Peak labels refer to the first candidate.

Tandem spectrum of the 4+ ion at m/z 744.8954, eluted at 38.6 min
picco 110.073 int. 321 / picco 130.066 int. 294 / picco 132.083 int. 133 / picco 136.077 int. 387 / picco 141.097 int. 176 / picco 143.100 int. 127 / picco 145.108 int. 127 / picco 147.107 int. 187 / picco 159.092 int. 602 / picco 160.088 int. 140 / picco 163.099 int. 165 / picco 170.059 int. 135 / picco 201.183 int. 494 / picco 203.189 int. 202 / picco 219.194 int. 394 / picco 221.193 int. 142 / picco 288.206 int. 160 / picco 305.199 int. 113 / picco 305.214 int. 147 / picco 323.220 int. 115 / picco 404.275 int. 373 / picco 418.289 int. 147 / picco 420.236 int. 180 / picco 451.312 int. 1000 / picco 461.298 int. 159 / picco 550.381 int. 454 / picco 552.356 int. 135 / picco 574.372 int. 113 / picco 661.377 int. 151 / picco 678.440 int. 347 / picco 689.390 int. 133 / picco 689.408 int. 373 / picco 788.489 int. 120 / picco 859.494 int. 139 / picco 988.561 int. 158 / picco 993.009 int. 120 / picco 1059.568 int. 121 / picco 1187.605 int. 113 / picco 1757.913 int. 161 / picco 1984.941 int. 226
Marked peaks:
y1: 451.312
y2: 550.381
y4: 678.440
b1: 404.275
b2: 461.298
b3: 574.372
b4: 689.408
b5: 788.489
b7: 988.561
b16: 1984.941
b16++: 993.009
imm(H): 110.073
imm(W): 159.092
Best hit: (itraq8)-VGLDVAEAQHLM(ox)DGLDWQGAVK(itraq8), probable
Elemental formula: C117[13C]14H210N34[15N]2O40S
Monoisotopic mass: 2975.5636 Da
Mass error: -3.7 ppm
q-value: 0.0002
Precursor neutral mass: 2975.552 Da

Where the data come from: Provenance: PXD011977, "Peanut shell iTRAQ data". The sample was prepared from Arachis hypogaea. Experimental condition: run type: fraction series; material: shell; extract: high-pH reversed-phase peptide fraction; itraq channels: mixed treatment conditions. Digest: trypsin. Note that the instrument was TripleTOF 5600.